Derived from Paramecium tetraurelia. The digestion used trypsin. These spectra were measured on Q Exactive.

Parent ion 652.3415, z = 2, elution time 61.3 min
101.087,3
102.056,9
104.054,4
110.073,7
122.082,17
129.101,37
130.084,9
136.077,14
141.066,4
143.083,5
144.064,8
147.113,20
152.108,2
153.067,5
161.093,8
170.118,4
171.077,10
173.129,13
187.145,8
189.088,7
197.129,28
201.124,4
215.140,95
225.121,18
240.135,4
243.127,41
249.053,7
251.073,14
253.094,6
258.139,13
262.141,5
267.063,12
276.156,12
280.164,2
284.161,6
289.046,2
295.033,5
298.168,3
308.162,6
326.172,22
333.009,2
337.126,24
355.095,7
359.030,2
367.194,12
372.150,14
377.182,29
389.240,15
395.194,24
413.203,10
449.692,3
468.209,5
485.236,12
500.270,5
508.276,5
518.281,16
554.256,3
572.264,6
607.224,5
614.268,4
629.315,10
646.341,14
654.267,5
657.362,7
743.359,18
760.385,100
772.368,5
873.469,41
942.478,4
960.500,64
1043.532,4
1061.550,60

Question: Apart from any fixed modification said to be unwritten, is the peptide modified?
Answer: No modifications to list.

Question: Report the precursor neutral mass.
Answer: It comes to 1302.668 Da, via (m/z − 1.00728) × 2.

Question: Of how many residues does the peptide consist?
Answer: 11 residues long.

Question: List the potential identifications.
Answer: ELTSINQELEK (firm, 99%)

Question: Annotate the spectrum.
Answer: [(760.385, "y6"), (215.140, "a2"), (960.500, "y8"), (1061.550, "y9"), (873.469, "y7"), (129.101, "y1-H2O"), (326.172, "b3-H2O"), (147.113, "y1"), (743.359, "y6-NH3"), (225.121, "b2-H2O"), (518.281, "y4"), (389.240, "y3"), (372.150, "int(NQE)"), (646.341, "y5"), (173.129, "int(SI-CO)"), (485.236, "int(INQE)"), (276.156, "y2"), (171.077, "int(TS-H2O)"), (413.203, "b4-H2O"), (629.315, "y5-NH3"), (130.084, "y1-NH3"), (102.056, "a1"), (161.093, "int(TS-CO)"), (189.088, "int(TS)"), (500.270, "y4-H2O"), (201.124, "int(SI)"), (1043.532, "y9-H2O")]

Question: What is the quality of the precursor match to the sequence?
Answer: Calculated m/z: 652.3406; error: +1.3 ppm.

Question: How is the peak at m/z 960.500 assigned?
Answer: The peak at m/z 960.500 belongs to y8, i.e. the last 8 residues (SINQELEK), charge 1+.

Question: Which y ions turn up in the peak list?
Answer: y1, y2, y3, y4, y5, y6, y7, y8 and y9.